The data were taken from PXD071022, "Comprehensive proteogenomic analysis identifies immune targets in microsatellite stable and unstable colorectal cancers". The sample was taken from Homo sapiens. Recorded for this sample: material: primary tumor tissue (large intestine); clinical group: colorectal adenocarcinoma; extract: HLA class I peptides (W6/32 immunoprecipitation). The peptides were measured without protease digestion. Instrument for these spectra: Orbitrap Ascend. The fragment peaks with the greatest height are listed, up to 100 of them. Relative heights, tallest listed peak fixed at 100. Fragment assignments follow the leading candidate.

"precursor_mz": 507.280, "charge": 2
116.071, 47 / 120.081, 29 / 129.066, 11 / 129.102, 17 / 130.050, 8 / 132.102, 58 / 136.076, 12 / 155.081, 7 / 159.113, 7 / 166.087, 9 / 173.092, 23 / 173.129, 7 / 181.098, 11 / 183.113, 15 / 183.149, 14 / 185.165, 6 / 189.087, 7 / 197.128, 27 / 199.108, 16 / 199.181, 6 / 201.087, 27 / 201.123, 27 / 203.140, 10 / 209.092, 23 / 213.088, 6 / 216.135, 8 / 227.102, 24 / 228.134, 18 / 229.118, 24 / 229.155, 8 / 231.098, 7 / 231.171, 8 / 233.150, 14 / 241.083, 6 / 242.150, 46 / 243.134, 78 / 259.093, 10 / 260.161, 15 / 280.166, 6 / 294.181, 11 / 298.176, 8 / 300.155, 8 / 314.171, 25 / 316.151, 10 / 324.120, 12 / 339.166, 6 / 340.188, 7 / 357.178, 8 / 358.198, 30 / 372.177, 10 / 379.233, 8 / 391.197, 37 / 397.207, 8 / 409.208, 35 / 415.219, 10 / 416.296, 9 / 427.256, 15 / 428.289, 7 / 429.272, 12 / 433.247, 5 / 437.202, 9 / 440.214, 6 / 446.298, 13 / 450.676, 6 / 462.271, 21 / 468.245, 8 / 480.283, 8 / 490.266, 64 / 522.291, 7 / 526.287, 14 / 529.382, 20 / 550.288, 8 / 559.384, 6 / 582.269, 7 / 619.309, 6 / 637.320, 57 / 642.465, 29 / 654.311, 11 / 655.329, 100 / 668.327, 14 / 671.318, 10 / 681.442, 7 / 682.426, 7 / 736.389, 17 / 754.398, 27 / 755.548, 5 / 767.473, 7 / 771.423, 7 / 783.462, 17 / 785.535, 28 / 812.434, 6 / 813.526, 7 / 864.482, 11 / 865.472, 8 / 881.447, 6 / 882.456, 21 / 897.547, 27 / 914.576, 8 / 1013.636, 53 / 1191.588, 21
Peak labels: b6 = 655.33 | y2-NH3 = 243.13 | y1 = 132.10 | b6-H2O = 637.32 | y2-H2O = 242.15 | b4-H2O = 409.21 | b7 = 754.40 | b2 = 227.10 | b2-H2O = 209.09 | b8 = 882.46 | b7-H2O = 736.39 | a2 = 199.11 | y2 = 260.16 | b5 = 526.29 | int. SVEV = 415.22 | int. SVE = 316.15 | int. PIS = 298.18 | int. EVQ = 357.18 | b3 = 340.19 | int. EVQ-H2O = 339.17 | int. PIS-H2O = 280.17
Top hit: EPISVEVQL
Confidence in the match: high, 99%
Other candidates: -
PTMs: none
Theoretical neutral mass: 1012.5441 Da
Source protein: Selenocysteine insertion sequence-binding protein 2-like (SECISBP2L, Q93073)
Protein positions: 1005-1013
Organism: Homo sapiens
Residues the ladder does not order: E1-P2, S4-V5